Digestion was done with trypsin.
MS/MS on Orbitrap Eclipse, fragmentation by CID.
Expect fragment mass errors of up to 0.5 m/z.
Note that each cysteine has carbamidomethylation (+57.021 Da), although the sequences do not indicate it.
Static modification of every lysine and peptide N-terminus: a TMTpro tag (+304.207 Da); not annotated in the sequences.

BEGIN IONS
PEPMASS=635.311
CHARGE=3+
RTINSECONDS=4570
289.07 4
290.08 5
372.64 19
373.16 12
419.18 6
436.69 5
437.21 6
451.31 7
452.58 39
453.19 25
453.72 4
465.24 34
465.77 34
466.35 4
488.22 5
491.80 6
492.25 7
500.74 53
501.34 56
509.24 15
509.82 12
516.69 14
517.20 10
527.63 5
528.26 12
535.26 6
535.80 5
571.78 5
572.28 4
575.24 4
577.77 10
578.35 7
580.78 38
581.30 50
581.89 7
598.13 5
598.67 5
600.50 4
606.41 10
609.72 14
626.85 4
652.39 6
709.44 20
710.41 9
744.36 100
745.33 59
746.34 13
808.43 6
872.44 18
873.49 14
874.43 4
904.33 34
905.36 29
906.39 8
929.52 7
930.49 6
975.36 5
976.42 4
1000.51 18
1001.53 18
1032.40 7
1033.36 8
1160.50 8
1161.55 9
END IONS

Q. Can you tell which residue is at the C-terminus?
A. The residue is arginine (R).

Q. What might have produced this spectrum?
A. FSLGYGACPDLEDR (very strong, 99%)

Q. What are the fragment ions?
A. y_2+ 290.08, y_3+ 419.18, y_6+ 744.36, y_6++ 372.64, y_7+ 904.33, y_7++ 452.58, y_8+ 975.36, y_8++ 488.22, y_9+ 1032.40, y_9++ 516.69, y_11++ 626.85, b_3+ 652.39, b_4+ 709.44, b_5+ 872.44, b_6+ 929.52, b_6++ 465.24, b_7+ 1000.51, b_7++ 500.74, b_8+ 1160.50, b_8++ 580.78, b_7-H2O++ 491.80, b_8-H2O++ 571.78, b_4+ iso1 710.41, y_6+ iso1 745.33

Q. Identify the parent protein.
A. Methionine synthase (KY5_1460c, A0A291Q4M2), residues 1130 to 1143; the same sequence is also encoded elsewhere (other genes: 1).

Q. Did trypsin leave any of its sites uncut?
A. No.

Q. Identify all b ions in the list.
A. b3, b4, b5, b6, b7 and b8.